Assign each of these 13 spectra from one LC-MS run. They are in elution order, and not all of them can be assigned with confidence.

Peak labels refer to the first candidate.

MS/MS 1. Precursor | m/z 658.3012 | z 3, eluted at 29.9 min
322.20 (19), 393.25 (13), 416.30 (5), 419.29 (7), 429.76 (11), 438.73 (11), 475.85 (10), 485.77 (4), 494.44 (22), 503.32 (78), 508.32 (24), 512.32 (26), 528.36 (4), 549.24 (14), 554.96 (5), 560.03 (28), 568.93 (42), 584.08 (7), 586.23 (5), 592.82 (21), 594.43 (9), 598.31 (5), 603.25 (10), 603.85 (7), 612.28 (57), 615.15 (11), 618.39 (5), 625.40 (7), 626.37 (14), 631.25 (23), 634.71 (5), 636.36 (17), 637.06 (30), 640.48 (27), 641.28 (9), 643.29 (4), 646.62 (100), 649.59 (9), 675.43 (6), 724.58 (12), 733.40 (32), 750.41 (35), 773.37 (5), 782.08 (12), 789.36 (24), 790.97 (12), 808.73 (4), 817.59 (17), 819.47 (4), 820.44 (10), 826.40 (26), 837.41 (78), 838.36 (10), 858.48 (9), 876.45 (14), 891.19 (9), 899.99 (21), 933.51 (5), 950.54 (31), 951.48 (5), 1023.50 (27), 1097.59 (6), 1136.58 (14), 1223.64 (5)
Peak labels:
- y2 +FR, 322.20
- y3 +A, 393.25
- y4 +D, 508.32
- y5 +Q, 636.36
- y6 +N, 750.41
- y7 +S, 837.41
- y7^2, 419.29
- y8 +L, 950.54
- y8^2, 475.85
- y9 +M(ox), 1097.59
- y9^2, 549.24
- y10^2 +S, 592.82
- b2 +(tmt)-AD, 416.30
- b3 +S, 503.32
- b5 +N(deam)G, 675.43
- b6 +N, 789.36
- b7 +S, 876.45
- b8 +M(ox), 1023.50
- b8^2, 512.32
- b9 +L, 1136.58
- b9^2, 568.93
- b10 +S, 1223.64
- b10^2, 612.28
- b12^2 +NQ, 733.40
- b13^2 +D, 790.97
- b14^2 +A, 826.40
- b15^2 +F, 899.99
- y7-H2O, 819.47
- y7-NH3, 820.44
- y8-NH3, 933.51
- b7-H2O, 858.48
- b9-H2O^2, 560.03
- b12-H2O^2, 724.58
- b13-H2O^2, 782.08
- b14-H2O^2, 817.59
- y7 isotope, 838.36
- y8 isotope, 951.48
Assignment: (tmt)-ADSN(deam)GNSM(ox)LSNQDAFR, high
Calculated monoisotopic mass: 1971.8795 Da | Matched intensity: 68%

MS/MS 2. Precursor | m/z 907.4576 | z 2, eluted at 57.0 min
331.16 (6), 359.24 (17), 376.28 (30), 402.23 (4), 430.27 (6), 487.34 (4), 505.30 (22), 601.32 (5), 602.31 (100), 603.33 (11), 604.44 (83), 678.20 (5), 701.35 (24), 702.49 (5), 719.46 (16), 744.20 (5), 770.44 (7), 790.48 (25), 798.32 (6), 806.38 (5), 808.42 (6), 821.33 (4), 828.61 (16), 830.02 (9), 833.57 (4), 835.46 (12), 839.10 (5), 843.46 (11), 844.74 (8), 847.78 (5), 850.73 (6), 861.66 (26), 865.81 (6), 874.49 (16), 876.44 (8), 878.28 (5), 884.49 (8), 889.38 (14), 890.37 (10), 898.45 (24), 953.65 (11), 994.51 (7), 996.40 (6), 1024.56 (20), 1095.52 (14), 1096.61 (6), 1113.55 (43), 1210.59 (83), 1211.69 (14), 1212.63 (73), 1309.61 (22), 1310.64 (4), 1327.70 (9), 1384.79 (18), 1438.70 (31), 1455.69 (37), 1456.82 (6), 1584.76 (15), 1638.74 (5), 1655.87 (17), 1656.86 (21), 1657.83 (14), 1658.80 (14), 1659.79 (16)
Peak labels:
- y1 +K(tmt), 376.28
- y2 +Q(deam), 505.30
- y3 +V, 604.44
- y4 +D, 719.46
- y5 +A, 790.48
- y6 +Y, 953.65
- y7 +C(cam), 1113.55
- y8 +V, 1212.63
- y9 +D, 1327.70
- y10 +G, 1384.79
- y11 +A, 1455.69
- b1 +(tmt)-E, 359.24
- b2 +A, 430.27
- b4 +GD, 602.31
- b5 +V, 701.35
- b7 +C(cam)Y, 1024.56
- b8 +A, 1095.52
- b9 +D, 1210.59
- b10 +V, 1309.61
- b11 +Q(deam), 1438.70
- b6-H2O, 843.46
- a1, 331.16
- a2, 402.23
- a7, 996.40
- precursor-H2O^2, 898.45
- b4 isotope, 603.33
- b9 isotope, 1211.69
- y11 isotope, 1456.82
Assignment: (tmt)-EAGDVC(cam)YADVQ(deam)K(tmt), very high
Calculated monoisotopic mass: 1812.8970 Da | Matched intensity: 70%

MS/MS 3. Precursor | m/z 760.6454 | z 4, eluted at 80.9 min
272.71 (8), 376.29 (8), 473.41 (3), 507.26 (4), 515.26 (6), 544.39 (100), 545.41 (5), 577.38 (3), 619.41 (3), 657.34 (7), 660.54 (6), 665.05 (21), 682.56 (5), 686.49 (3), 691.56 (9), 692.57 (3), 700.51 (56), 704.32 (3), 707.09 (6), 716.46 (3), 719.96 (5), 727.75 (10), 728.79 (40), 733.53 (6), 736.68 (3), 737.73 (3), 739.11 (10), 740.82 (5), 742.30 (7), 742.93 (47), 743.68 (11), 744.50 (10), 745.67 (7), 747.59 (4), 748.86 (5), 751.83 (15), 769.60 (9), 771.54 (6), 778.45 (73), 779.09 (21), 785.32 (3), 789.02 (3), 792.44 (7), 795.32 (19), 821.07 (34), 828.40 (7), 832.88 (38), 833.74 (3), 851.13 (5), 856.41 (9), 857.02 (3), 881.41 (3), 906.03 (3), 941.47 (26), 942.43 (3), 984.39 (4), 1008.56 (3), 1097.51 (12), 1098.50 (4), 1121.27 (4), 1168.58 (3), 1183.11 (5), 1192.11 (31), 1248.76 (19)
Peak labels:
- y1 +K(tmt), 376.29
- y3 +PA, 544.39
- y3^2, 272.71
- y4 +I, 657.34
- y13^2, 742.93
- y15^2 +GV, 821.07
- y16^2 +A, 856.41
- y17^2 +V, 906.03
- b6, 619.41
- b7 +P, 716.46
- b14^2, 665.05
- b15^2 +A, 700.51
- b17^2 +GV, 778.45
- b24^2, 1121.27
- b26^2 +AA, 1192.11
- b27^2 +I, 1248.76
- b15-H2O^2, 691.56
- b17-H2O^2, 769.60
- b16^2 or y5, 728.79
- y3 isotope, 545.41
Assignment: HAPSPEPAVQGTGVAGVPEESGDAAAIPAK(tmt), high
Calculated monoisotopic mass: 3038.5512 Da | Matched intensity: 60%

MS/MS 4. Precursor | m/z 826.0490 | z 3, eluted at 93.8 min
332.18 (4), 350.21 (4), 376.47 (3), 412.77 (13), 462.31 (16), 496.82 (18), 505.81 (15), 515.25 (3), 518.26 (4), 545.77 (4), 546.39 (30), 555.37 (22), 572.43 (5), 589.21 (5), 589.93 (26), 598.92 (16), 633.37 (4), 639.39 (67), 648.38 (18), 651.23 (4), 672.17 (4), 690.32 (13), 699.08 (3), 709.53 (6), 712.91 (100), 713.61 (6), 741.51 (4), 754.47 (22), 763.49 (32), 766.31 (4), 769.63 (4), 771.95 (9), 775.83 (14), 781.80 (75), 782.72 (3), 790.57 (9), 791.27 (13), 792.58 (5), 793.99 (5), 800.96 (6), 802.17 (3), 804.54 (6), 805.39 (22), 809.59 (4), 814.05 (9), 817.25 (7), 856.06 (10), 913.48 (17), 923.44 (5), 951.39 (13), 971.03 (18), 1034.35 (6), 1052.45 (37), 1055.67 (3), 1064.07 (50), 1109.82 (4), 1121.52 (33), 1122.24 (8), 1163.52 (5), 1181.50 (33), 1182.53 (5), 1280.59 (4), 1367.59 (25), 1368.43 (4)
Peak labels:
- y3 +DTD, 350.21
- y5 +DW, 651.23
- y6 +D, 766.31
- y8 +QG, 951.39
- y9 +T, 1052.45
- y10 +E, 1181.50
- y11 +V, 1280.59
- y12 +S, 1367.59
- b3 +(tmt)-SVV, 515.25
- b4 +G, 572.43
- b5 +H, 709.53
- b6^2 +D, 412.77
- b7 +V, 923.44
- b7^2, 462.31
- b8^2 +S, 505.81
- b9 +V, 1109.82
- b10^2 +S, 598.92
- b11^2 +V, 648.38
- b12^2 +E, 712.91
- b13^2 +T, 763.49
- b15^2 +QG, 856.06
- b16^2 +D, 913.48
- b17^2 +D, 971.03
- b18^2 +W, 1064.07
- b19^2 +D, 1121.52
- y3-H2O, 332.18
- y4-H2O, 518.26
- y5-H2O, 633.37
- y7-H2O, 805.39
- y9-H2O, 1034.35
- b10-H2O^2, 589.93
- b11-H2O^2, 639.39
- b13-H2O^2, 754.47
- b9^2 or b4-NH3, 555.37
- y10 isotope, 1182.53
- y12 isotope, 1368.43
Assignment: (tmt)-SVVGHDVSVSVETQGDDWDTD, very high
Calculated monoisotopic mass: 2475.1240 Da | Matched intensity: 71% | Termini: one end was not made by the enzyme

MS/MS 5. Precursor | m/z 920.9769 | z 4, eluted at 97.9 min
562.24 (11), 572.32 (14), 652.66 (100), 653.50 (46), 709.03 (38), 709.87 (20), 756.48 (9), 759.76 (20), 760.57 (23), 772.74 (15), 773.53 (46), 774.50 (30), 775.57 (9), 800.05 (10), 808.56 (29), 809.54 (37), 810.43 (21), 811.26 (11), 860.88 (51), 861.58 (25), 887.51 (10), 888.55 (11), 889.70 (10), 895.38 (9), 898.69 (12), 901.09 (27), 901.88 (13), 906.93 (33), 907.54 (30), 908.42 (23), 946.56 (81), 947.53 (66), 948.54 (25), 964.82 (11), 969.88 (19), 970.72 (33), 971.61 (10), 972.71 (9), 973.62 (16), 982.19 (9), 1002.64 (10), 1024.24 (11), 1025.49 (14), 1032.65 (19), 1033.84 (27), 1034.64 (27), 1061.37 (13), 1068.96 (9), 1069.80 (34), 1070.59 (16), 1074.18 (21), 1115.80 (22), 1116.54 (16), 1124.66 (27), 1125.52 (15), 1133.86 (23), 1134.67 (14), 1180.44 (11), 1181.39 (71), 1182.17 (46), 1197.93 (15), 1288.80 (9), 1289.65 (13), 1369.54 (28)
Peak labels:
- y2 +WK(tmt), 562.24
- y6, 946.56
- y7^2 +K(tmt), 652.66
- y13^2, 969.88
- y14^2 +Q, 1033.84
- y15^2 +A, 1068.96
- b5, 773.53
- b6 +N, 887.51
- b7 +N(deam), 1002.64
- b10 +GTQ, 1288.80
- b13^2 +QQA, 808.56
- b15-H2O^2, 906.93
- y8^2 or b11^2, 709.03
- b5 isotope, 774.50
Assignment: (tmt)-NTNTINN(deam)GTQQQAQSMTTTIK(tmt)PGDDWK(tmt), low; or (tmt)-N(deam)TNTINNGTQQQAQSMTTTIK(tmt)PGDDWK(tmt), very low; or (tmt)-NTN(deam)TINNGTQQQAQSMTTTIK(tmt)PGDDWK(tmt), very low; or (tmt)-NTNTIN(deam)NGTQQQAQSMTTTIK(tmt)PGDDWK(tmt), very low

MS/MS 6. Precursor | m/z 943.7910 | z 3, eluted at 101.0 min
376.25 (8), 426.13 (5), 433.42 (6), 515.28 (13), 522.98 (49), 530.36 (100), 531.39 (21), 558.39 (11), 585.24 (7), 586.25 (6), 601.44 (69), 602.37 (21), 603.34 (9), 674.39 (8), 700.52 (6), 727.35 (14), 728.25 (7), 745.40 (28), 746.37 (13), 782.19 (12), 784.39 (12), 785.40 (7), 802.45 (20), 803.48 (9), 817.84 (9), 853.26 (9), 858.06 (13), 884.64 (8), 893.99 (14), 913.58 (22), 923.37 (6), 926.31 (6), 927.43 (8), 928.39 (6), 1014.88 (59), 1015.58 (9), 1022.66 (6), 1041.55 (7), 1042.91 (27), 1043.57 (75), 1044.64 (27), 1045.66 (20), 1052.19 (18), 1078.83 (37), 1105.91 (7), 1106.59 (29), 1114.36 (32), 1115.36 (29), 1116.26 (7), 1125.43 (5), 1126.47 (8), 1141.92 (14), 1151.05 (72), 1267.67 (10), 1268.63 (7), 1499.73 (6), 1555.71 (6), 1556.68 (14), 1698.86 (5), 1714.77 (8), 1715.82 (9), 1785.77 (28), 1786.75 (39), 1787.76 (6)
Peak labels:
- y1 +K(tmt), 376.25
- y2 +G, 433.42
- y3 +P, 530.36
- y4 +A, 601.44
- y5 +V, 700.52
- y8 +PC(cam)S, 1044.64
- y8^2, 522.98
- y9^2 +A, 558.39
- y13^2, 782.19
- y14^2 +A, 817.84
- y15^2 +A, 853.26
- y18^2 +PPE, 1014.88
- y19^2 +G, 1042.91
- y20^2 +A, 1078.83
- y21^2 +A, 1114.36
- b7, 674.39
- b8 +A, 745.40
- b9 +G, 802.45
- b12 +PPE, 1125.43
- b14 +AA, 1267.67
- b18, 1714.77
- b18^2, 858.06
- b19 +A, 1785.77
- b6-H2O, 585.24
- b19-H2O^2, 884.64
- b8-H2O or b16^2, 727.35
- b9-H2O or b17^2, 784.39
- y3 isotope, 531.39
- y4 isotope, 602.37
- b8 isotope, 746.37
- b9 isotope, 803.48
- y8 isotope, 1045.66
- b14 isotope, 1268.63
- b18 isotope, 1715.82
Assignment: TEDSGLAAGPPEAAGENFAPC(cam)SVAPGK(tmt), very high
Calculated monoisotopic mass: 2828.3490 Da | Matched intensity: 61%

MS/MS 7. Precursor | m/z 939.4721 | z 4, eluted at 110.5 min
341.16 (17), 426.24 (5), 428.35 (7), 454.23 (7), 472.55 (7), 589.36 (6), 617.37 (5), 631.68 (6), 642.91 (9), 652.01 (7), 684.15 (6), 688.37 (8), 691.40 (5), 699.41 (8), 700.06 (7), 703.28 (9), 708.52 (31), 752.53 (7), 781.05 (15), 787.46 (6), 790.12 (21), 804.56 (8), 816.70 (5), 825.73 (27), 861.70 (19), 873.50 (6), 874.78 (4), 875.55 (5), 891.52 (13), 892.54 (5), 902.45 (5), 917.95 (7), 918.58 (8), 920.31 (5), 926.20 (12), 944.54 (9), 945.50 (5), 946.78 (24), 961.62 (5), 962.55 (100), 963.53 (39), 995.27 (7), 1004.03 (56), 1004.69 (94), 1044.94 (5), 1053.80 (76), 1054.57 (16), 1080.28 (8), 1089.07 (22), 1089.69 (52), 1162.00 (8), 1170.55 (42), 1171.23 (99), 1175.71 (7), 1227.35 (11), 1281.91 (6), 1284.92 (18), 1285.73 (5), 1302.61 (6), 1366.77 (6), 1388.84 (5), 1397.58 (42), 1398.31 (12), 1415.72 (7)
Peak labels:
- y7, 691.40
- y9 +LA, 875.55
- y12 +HGT, 1170.55
- y14 +PV, 1366.77
- y15^2 +H, 752.53
- y17^2 +AF, 861.70
- y18^2 +I, 917.95
- y19^2 +G, 946.78
- y20^2 +N(deam), 1004.03
- y21^2 +V, 1053.80
- y23^3 +YA, 781.05
- y24^2 +I, 1227.35
- y25^2 +D, 1284.92
- y27^2 +PQ, 1397.58
- b4, 589.36
- b5 +N, 703.28
- b6 +T, 804.56
- b7 +S, 891.52
- b8 +A, 962.55
- b11 +PQD, 1302.61
- b12 +I, 1415.72
- b12^2, 708.52
- b13^2 +Y, 790.12
- b6-NH3, 787.46
- b7-H2O, 873.50
- b8-H2O, 944.54
- b14^2 or y16^2, 825.73
- y27-H2O^3 or y27-NH3^3, 926.20
- y22^2 or b30^3, 1089.07
- b7 isotope, 892.54
- b8 isotope, 963.53
Assignment: (tmt)-SNGTNTSAPQDIYAVN(deam)GIAFHPVHGTLATVGSDGR, high
Calculated monoisotopic mass: 3753.8550 Da | Matched intensity: 59%

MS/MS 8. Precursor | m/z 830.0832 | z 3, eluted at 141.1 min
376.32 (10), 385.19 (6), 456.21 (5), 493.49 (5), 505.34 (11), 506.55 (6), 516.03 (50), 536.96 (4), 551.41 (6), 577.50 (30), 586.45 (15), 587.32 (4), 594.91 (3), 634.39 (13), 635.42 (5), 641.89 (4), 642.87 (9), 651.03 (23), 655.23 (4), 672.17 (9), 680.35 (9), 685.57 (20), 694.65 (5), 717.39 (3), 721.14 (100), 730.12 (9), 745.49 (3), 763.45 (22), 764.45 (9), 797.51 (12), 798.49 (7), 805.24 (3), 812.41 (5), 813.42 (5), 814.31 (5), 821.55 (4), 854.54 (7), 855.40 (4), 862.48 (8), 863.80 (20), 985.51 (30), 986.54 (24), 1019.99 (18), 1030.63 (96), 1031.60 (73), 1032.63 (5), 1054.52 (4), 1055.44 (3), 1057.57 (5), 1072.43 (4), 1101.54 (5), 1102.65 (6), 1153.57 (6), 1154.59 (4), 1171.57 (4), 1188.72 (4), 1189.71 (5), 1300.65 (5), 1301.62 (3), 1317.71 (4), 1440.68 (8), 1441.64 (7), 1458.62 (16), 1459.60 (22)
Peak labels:
- y1 +K(tmt), 376.32
- y2 +E, 505.34
- y3 +E, 634.39
- y4 +E, 763.45
- y5 +V, 862.48
- y7 +PA, 1030.63
- y7^2, 516.03
- y8 +A, 1101.54
- y8^2, 551.41
- y9 +S, 1188.72
- y9^2, 594.91
- y10 +E, 1317.71
- b7, 985.51
- b8 +S, 1072.43
- b9 +V, 1171.57
- b10 +E, 1300.65
- b10^2, 651.03
- b12 +SA, 1458.62
- b12^2, 730.12
- b15^2 +PAV, 863.80
- y4-H2O, 745.49
- b8-H2O, 1054.52
- b9-H2O, 1153.57
- b9-H2O^2, 577.50
- b10-H2O^2, 641.89
- b11-H2O^2, 685.57
- b12-H2O, 1440.68
- b12-H2O^2, 721.14
- y3 isotope, 635.42
- y4 isotope, 764.45
- y7 isotope, 1031.60
- b8-H2O isotope, 1055.44
- b9-H2O isotope, 1154.59
- b10 isotope, 1301.62
- b12-H2O isotope, 1441.64
Assignment: (tmt)-TSS(ph)VLGMSVESAPAVEEEK(tmt), low; or (tmt)-TS(ph)SVLGMSVESAPAVEEEK(tmt), low; or (tmt)-T(ph)SSVLGMSVESAPAVEEEK(tmt), very low

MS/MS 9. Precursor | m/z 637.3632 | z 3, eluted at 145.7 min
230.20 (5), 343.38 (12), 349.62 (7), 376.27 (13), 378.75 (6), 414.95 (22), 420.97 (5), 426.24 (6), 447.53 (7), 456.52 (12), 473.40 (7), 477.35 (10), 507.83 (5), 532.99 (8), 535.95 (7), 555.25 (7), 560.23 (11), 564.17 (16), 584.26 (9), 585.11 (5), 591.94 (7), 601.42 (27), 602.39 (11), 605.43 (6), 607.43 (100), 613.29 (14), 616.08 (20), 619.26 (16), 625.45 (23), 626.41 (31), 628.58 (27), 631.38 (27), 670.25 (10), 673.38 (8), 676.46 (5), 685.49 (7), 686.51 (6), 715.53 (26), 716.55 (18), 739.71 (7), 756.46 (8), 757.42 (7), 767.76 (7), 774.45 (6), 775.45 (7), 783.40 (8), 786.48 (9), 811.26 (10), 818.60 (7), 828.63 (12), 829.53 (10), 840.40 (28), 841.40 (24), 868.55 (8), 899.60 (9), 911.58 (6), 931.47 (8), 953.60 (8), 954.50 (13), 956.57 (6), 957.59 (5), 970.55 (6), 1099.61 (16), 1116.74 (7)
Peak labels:
- y3 +HNR, 426.24
- y4 +E, 555.25
- y5 +D, 670.25
- y6 +L, 783.40
- y7 +G, 840.40
- y7^2, 420.97
- y8 +L, 953.60
- y8^2, 477.35
- b5, 715.53
- b6 +L, 828.63
- b6^2, 414.95
- b7 +Q, 956.57
- b9^2 +LG, 564.17
- b13^2, 811.26
- b4-H2O, 584.26
- precursor-H2O^3, 631.38
Assignment: (tmt)-ATLSLLQLGLDEHNR isolated at M+1, very high
Calculated monoisotopic mass: 1908.0632 Da | Matched intensity: 26%

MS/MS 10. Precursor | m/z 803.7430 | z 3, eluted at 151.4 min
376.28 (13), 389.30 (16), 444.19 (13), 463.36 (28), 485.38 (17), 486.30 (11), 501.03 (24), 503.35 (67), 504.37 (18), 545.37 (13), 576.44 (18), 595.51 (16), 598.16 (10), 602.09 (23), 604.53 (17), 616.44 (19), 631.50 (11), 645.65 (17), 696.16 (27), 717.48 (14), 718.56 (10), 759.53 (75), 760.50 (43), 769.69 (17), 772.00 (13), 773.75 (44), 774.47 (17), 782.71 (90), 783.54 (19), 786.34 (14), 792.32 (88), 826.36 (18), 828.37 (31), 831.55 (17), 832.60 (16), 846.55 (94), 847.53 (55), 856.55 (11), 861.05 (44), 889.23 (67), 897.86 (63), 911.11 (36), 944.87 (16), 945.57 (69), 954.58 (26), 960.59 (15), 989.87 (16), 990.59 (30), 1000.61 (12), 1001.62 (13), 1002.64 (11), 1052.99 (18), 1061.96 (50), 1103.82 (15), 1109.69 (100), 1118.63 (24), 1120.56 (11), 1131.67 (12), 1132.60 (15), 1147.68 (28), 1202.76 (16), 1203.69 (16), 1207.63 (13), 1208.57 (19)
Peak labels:
- y3 +TLR, 389.30
- y4 +N, 503.35
- y5 +L, 616.44
- y6 +T, 717.48
- y7 +N, 831.55
- y8 +E, 960.59
- y9 +C(cam), 1120.56
- y10 +S, 1207.63
- y10^2, 604.53
- y14^2, 782.71
- y15^2 +S, 826.36
- b3 +(tmt)-MIA, 545.37
- b5 +TI, 759.53
- b6 +S, 846.55
- b8 +PG, 1000.61
- b9 +M, 1131.67
- b10 +A, 1202.76
- b10^2, 602.09
- b11^2 +S, 645.65
- b15^2, 897.86
- b18^2 +LNT, 1061.96
- y4-H2O, 485.38
- y4 isotope, 504.37
- b5 isotope, 760.50
- b6 isotope, 847.53
Assignment: (tmt)-MIATISPGMASC(cam)ENTLNTLR, very high
Calculated monoisotopic mass: 2408.2065 Da | Matched intensity: 44% | Termini: one end was not made by the enzyme

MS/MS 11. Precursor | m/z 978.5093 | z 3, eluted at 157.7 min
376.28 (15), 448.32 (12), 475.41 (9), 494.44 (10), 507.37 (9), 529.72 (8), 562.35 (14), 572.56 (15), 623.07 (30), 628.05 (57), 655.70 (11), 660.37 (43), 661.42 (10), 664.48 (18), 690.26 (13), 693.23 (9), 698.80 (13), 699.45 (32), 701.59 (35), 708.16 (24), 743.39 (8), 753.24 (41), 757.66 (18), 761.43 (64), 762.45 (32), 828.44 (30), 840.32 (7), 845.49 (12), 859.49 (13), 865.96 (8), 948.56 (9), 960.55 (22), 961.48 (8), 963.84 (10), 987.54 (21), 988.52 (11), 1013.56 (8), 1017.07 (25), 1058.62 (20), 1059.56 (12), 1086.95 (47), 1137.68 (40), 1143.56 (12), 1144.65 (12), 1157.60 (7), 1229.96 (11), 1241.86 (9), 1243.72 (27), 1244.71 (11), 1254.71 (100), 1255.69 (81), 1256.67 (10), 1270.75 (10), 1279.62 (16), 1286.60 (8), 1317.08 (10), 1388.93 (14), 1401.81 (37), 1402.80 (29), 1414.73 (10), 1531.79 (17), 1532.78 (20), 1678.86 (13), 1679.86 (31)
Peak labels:
- y1 +K(tmt), 376.28
- y2 +V, 475.41
- y3 +S, 562.35
- y4 +H, 699.45
- y5 +C(cam), 859.49
- y7 +GA, 987.54
- y7^2, 494.44
- y8 +A, 1058.62
- y9 +V, 1157.60
- y10 +P, 1254.71
- y10^2, 628.05
- y11 +F, 1401.81
- y11^2, 701.59
- y19^2, 1086.95
- y23^2, 1317.08
- b2 +(tmt)-AF, 448.32
- b4 +PD, 660.37
- b5 +T, 761.43
- b9, 1143.56
- b9^2, 572.56
- b10^2 +T, 623.07
- b13 +TSV, 1531.79
- b14 +F, 1678.86
- b22^2, 1229.96
- b5-H2O, 743.39
- b12-H2O, 1414.73
- b4 isotope, 661.42
- b5 isotope, 762.45
- y7 isotope, 988.52
- y8 isotope, 1059.56
- y10 isotope, 1255.69
- y11 isotope, 1402.80
- b13 isotope, 1532.78
Assignment: (tmt)-AFPDTPPGMTTSVFPVAGAC(cam)HSVK(tmt) isolated at M+1, very high
Calculated monoisotopic mass: 2931.5029 Da | Matched intensity: 64%

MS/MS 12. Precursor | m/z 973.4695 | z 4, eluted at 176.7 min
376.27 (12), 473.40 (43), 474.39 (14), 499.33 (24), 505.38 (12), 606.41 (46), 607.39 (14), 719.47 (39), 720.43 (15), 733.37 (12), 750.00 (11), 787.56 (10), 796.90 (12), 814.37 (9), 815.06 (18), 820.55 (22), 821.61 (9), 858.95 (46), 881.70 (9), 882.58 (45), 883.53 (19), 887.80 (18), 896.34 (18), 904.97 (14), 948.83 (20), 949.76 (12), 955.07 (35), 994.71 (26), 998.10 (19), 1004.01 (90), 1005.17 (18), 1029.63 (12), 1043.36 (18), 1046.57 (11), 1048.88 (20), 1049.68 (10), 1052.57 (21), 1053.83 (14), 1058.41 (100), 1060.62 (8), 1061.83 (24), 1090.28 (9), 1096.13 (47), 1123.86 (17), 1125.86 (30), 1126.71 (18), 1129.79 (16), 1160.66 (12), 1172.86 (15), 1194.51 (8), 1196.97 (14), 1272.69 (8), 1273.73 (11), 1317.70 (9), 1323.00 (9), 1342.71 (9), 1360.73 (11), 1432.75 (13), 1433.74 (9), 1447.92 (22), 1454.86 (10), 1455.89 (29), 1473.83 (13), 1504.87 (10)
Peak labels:
- y1 +K(tmt), 376.27
- y2 +E, 505.38
- y3 +T, 606.41
- y4 +I, 719.47
- y5 +Y, 882.58
- y6 +F, 1029.63
- y9 +SSN, 1317.70
- y10 +D, 1432.75
- y18^2, 1196.97
- b4, 733.37
- b11^2, 750.00
- b16^2, 1061.83
- b17^2 +Q, 1125.86
- b18^2 +H, 1194.51
- b24^2, 1504.87
- b12^2 or b19-H2O^3, 814.37
- y3 isotope, 607.39
- y4 isotope, 720.43
- y5 isotope, 883.53
- y10 isotope, 1433.74
Assignment: (tmt)-EVC(cam)DGWSLANHEYFALQHADSSNFYITEK(tmt) isolated at M+1, moderate; or (tmt)-EVC(cam)DGWSLAN(deam)HEYFALQHADSSNFYITEK(tmt), very low

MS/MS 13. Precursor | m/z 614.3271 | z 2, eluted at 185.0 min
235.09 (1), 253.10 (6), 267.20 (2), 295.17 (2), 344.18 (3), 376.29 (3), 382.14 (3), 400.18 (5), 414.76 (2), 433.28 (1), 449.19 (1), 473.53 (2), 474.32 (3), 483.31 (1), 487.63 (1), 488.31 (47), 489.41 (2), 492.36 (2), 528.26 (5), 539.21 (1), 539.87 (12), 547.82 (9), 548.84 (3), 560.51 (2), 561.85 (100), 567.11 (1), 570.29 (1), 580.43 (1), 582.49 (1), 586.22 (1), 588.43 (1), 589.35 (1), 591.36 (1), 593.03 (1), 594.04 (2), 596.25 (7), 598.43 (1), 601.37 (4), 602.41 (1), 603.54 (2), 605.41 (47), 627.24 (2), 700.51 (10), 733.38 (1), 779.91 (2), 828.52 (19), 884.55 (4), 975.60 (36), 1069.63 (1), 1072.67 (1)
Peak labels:
- y2 +FS, 253.10
- y3 +F, 400.18
- y4 +Q, 528.26
- b2 +(tmt)-EE, 488.31
- b3 +I, 601.37
- b4 +V, 700.51
- b5 +Q, 828.52
- b6 +F, 975.60
- y3-H2O, 382.14
- precursor-H2O^2, 605.41
- b2 isotope, 489.41
- b3 isotope, 602.41
Assignment: (tmt)-EEIVQFFS, very high
Calculated monoisotopic mass: 1226.6386 Da | Matched intensity: 50% | Termini: one end was not made by the enzyme

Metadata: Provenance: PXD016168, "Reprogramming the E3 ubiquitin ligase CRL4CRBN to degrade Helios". The biological source of the sample is Homo sapiens. Sample details: run type: fraction series; strain: Jurkat; material: cells; health: T-cell acute lymphoblastic leukemia cell line; time: 4 hours; tmt channels: vehicle (DMSO) x3, ALV1 1 µM, ALV2 1 µM; fraction: 8. Proteolysis was carried out with trypsin. Fragmentation: CID; instrument: Orbitrap Fusion Lumos. The fragment scans are low resolution (about ±0.5 m/z).